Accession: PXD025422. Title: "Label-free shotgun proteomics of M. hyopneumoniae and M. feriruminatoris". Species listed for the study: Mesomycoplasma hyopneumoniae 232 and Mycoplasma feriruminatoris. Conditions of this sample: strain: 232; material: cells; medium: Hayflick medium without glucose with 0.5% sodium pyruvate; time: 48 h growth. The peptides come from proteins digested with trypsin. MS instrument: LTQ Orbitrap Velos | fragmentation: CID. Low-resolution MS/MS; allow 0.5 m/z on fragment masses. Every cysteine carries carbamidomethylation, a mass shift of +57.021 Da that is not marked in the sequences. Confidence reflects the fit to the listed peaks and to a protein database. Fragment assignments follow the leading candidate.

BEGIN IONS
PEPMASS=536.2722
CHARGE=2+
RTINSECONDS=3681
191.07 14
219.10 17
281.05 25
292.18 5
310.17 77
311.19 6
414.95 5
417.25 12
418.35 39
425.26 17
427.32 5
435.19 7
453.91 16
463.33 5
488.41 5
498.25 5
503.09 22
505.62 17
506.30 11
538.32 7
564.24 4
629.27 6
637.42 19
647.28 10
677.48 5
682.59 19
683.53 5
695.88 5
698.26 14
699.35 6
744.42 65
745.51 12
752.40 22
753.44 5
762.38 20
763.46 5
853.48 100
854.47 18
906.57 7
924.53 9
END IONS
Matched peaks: y7 (853.48), y2 (310.17), b7-H2O (744.42), y7-H2O++ (418.35), y6 (752.40), b7 (762.38), y5 (637.42), y7 13C (854.47), b2 (219.10), y3 (425.26), y8-H2O++ (453.91), a2 (191.07), b7-H2O 13C (745.51), b4-H2O (417.25), a5 (506.30), b6 (647.28), y8 (924.53), b4 (435.19), y4 (538.32), y8-H2O (906.57), b6-H2O (629.27), y7++ (427.32), y6 13C (753.44), b7 13C (763.46)
Assignment: FATDVIDYK
Probability: 99%
Modifications: none
Chemical formula: C50H74N10O16
Theoretical neutral mass: 1070.5284 Da
Error: +1.3 ppm
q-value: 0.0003
Protein's organism: Mesomycoplasma hyopneumoniae
Stretches of unproven order: Y8-K9